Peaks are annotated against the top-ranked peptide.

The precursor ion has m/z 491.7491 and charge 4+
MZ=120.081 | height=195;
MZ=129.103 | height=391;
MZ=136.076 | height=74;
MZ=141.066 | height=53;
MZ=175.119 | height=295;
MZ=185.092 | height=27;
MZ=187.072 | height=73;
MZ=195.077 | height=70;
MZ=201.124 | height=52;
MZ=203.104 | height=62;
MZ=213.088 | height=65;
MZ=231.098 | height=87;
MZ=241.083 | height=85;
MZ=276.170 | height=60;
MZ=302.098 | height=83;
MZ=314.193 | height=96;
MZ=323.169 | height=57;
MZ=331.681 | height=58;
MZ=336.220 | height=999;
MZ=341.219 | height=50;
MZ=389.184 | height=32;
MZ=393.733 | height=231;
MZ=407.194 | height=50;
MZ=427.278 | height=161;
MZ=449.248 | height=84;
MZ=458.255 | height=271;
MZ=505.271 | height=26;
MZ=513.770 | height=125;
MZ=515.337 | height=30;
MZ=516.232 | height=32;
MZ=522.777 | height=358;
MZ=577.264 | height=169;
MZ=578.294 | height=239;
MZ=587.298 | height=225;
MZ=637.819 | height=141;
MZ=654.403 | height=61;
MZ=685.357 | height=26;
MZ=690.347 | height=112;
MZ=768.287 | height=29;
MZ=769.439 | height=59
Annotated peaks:
120.081	immonium F
175.119	y(1)
187.072	internal-GE
203.104	internal-TE-CO
213.088	internal-TE-H2O
231.098	internal-TE
276.170	b(2)
302.098	internal-GED
314.193	y(2)-NH3
336.220	y(6)²⁺
341.219	internal-GGII
393.733	y(7)²⁺
427.278	y(3)-NH3
449.248	y(8)-H2O²⁺
458.255	y(8)²⁺
513.770	y(9)-H2O²⁺
522.777	y(9)²⁺
577.264	b(5)
578.294	y(10)-H2O²⁺
587.298	y(10)²⁺
637.819	y(11)²⁺
654.403	y(6)-NH3
685.357	y(12)-H2O²⁺
690.347	b(6)
769.439	y(7)-NH3
Likeliest peptide: FKGEDLTEEEDGGIIRR, probability 0.98
Modified residues: none
Precursor mass error: +1.3 ppm
Organism: Homo sapiens
Precursor neutral mass: 1962.967 Da
Residues whose order the peaks leave open: F1-K2, G3-D5, G12-R16

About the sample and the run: Sample species: Homo sapiens. Tandem mass spectra were obtained by HCD.